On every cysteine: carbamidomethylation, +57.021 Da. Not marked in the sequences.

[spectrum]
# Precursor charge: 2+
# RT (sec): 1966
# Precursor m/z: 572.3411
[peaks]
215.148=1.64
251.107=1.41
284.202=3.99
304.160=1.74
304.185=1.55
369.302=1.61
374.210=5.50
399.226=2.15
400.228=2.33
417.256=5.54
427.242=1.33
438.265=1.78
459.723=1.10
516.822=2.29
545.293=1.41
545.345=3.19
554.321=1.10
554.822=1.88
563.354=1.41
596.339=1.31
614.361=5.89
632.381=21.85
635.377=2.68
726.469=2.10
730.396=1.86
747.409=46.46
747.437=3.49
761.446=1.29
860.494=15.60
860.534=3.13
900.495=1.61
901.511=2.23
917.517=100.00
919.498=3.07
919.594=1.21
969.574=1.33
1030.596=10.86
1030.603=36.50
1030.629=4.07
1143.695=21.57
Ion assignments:
mz,ion
304.160,y2 +ER
417.256,y3 +I
545.345,y4 +K
632.381,y5 +S
747.409,y6 +D
374.210,y6^2
860.494,y7 +L
917.517,y8 +G
1030.596,y9 +L
284.202,b3 +ILG
969.574,b9
400.228,y3-17
614.361,y5-18
900.495,y8-17
1143.695,prec
399.226,LGLD internal
Leading candidate: ILGLDSKIER, probability 0.99
Modifications: none; Theoretical neutral mass: 1142.6659 Da; Share of listed intensity explained: 75%; Bond coverage: 9 of 9

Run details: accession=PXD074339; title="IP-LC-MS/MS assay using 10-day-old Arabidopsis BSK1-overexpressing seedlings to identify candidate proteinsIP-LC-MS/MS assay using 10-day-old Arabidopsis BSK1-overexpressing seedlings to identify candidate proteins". The sample under study is from Arabidopsis thaliana. Recorded for this sample: material: seedlings; time: 10 days; extract: anti-GFP immunoprecipitation. The protease here was trypsin. Setup: timsTOF Pro, CID.